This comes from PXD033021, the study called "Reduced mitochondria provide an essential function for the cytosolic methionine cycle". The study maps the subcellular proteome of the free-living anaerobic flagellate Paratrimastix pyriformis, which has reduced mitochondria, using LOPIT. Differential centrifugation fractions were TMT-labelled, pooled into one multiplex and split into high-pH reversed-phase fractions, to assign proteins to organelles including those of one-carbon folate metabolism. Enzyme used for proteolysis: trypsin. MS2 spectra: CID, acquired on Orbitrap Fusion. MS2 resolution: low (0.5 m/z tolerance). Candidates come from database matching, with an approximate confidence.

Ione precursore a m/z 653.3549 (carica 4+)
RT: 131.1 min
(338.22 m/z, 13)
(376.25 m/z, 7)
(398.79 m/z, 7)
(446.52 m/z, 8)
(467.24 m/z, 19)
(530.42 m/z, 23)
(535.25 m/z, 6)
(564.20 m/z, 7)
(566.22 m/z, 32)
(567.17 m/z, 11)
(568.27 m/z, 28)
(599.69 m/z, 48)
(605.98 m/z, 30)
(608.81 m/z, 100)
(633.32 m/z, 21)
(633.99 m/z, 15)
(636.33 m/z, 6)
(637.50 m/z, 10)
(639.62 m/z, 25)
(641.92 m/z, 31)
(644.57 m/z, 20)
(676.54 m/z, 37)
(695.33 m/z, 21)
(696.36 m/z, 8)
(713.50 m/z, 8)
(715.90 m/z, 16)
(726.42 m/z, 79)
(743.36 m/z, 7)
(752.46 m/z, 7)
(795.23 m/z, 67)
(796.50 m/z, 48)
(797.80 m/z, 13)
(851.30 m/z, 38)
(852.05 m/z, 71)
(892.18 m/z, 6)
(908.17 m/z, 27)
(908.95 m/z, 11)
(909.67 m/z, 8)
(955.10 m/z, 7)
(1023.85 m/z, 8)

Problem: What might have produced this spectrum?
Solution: (tmt)-HAEMLTFRPIYILTEVEYR
ID confidence: 99%
Alternatives: none in contention

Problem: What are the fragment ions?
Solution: 338.22 -> y2 | 398.79 -> y6^2 | 467.24 -> y3 | 530.42 -> b7^2 or b11^3 | 566.22 -> y4 | 568.27 -> b12^3 | 605.98 -> b13^3 | 608.81 -> b8^2 | 639.62 -> b14^3 | 695.33 -> y5 | 696.36 -> y5 iso1 | 713.50 -> b10^2 | 795.23 -> b11^2 | 796.50 -> y6 | 851.30 -> b12^2 | 908.17 -> b13^2 | 909.67 -> y7

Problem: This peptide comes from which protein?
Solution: Translocon-associated protein subunit beta (PAPYR_460, A0ABQ8UXJ0), residues 147 to 165.